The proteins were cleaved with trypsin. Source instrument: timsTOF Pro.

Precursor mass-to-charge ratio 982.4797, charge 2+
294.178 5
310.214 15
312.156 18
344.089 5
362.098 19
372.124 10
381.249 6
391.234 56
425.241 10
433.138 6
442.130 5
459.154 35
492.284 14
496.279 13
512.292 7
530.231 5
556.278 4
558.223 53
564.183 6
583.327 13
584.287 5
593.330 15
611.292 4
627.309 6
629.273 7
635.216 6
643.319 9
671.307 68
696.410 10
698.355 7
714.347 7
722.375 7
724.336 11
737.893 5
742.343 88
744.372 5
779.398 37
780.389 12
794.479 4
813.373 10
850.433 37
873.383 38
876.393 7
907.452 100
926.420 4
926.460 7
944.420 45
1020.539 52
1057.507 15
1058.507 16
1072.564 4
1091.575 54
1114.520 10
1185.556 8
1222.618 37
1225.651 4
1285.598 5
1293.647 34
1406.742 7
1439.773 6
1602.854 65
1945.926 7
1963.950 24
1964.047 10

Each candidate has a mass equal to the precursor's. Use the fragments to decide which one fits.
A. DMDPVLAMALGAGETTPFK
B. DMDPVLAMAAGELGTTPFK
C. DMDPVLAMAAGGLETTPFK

A
Matched b and y ion counts: 24 for A, 17 for B and 18 for C.

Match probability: 0.99
Peak labels: 294.178 [y2]; 391.234 [y3]; 492.284 [y4]; 593.330 [y5]; 722.375 [y6]; 779.398 [y7]; 850.433 [y8]; 907.452 [y9]; 1020.539 [y10]; 1091.575 [y11]; 1222.618 [y12]; 1293.647 [y13]; 1406.742 [y14]; 1602.854 [y16]; 362.098 [b3]; 459.154 [b4]; 558.223 [b5]; 671.307 [b6]; 742.343 [b7]; 873.383 [b8]; 944.420 [b9]; 1057.507 [b10]; 1114.520 [b11]; 1185.556 [b12]; 344.089 [b3-H2O]; 724.336 [b7-H2O]; 926.420 [b9-H2O]; 530.231 [a5]; 714.347 [a7]; 1963.950 [p]; 310.214 [PVL internal]; 312.156 [DPV internal]; 381.249 [PVLA internal]; 425.241 [DPVL internal]; 512.292 [PVLAM internal]; 583.327 [PVLAMA internal]; 1058.507 [b10 M+1]